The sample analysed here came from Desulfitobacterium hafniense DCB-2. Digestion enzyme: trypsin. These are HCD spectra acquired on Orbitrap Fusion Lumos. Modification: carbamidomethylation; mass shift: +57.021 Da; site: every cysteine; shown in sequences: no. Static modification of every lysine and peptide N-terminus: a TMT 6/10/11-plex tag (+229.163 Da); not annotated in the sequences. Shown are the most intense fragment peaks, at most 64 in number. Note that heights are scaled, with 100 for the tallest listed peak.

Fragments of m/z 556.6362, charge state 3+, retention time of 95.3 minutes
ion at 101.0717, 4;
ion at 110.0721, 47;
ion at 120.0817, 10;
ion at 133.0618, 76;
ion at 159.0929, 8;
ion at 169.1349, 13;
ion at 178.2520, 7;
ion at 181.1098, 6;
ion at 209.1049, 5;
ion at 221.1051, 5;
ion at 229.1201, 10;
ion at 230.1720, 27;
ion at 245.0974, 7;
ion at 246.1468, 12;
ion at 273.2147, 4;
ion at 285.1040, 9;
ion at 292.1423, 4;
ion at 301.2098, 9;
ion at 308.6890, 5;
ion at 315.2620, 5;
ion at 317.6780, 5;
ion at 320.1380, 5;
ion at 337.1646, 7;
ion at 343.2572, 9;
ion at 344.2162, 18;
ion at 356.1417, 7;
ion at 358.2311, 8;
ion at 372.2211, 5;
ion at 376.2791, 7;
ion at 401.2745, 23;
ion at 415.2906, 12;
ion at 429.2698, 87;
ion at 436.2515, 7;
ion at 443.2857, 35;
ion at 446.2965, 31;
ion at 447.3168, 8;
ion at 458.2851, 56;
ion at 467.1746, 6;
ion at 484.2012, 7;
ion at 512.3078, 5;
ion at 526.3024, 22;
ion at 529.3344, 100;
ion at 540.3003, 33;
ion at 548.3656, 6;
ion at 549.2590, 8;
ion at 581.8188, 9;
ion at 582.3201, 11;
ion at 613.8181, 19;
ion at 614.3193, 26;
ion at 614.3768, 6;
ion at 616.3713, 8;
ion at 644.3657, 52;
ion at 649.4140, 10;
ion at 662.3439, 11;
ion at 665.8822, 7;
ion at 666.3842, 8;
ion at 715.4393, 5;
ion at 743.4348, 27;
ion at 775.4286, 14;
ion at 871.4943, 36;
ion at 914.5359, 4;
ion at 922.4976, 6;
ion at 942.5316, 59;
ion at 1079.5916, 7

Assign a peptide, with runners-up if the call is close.
IDWVQAHM(ox)PVLN - confident, 99%

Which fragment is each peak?
| m/z | ion |
|---|---|
| 133.0618 | y1 +N |
| 246.1468 | y2 +L |
| 343.2572 | b1 +I |
| 458.2851 | b2 +D |
| 644.3657 | b3 +W |
| 743.4348 | b4 +V |
| 871.4943 | b5 +Q |
| 942.5316 | b6 +A |
| 1079.5916 | b7 +H |
| 540.3003 | b7^2+ |
| 613.8181 | b8^2+ +M(ox) |
| 662.3439 | b9^2+ +P |
| 229.1201 | y2-NH3 |
| 315.2620 | a1 |
| 616.3713 | a3 |
| 715.4393 | a4 |
| 914.5359 | a6 |
| 181.1098 | internal AH-CO |
| 209.1049 | internal AH |
| 245.0974 | internal M(ox)P |
| 285.1040 | internal HM(ox) |
| 337.1646 | internal QAH |
| 356.1417 | internal AHM(ox) |
| 484.2012 | internal QAHM(ox) |
| 101.0717 | imm Q |
| 110.0721 | imm H |
| 159.0929 | imm W |
| 230.1720 | tag ion |
| 614.3193 | b8^2+ isotope |

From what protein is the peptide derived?
Adenosylhomocysteinase (ahcY, B8G010), residues 30 to 41.

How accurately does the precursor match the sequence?
+9.8 ppm, based on a calculated m/z of 556.6307.